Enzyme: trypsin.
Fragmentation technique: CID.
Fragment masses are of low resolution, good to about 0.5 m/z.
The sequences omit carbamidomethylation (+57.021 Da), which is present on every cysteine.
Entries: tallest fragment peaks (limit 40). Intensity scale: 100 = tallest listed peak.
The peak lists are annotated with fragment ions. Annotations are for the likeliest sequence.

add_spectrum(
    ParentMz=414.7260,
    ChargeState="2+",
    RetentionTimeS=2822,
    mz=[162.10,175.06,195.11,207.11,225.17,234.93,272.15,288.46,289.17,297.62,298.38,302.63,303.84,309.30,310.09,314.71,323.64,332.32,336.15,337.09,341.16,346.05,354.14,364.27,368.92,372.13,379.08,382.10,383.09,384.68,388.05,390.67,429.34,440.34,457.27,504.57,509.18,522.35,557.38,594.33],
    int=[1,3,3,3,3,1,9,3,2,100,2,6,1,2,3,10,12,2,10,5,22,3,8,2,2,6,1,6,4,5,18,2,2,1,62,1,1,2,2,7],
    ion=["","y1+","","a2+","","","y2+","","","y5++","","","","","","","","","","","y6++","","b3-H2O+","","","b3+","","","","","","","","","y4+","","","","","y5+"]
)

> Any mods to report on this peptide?
No modification to report.

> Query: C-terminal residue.
Arginine (R).

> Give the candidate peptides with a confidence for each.
FSHGKPR (0.99)

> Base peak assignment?
The ion observed at m/z 297.62 is y5++. It represents the last 5 residues (HGKPR), charge 2+.

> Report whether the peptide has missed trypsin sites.
It has none.

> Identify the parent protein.
Neurexin-1 (Nrxn1, Q9CS84, Mus musculus), residues 526 to 532; it is shared, with other genes numbering 2.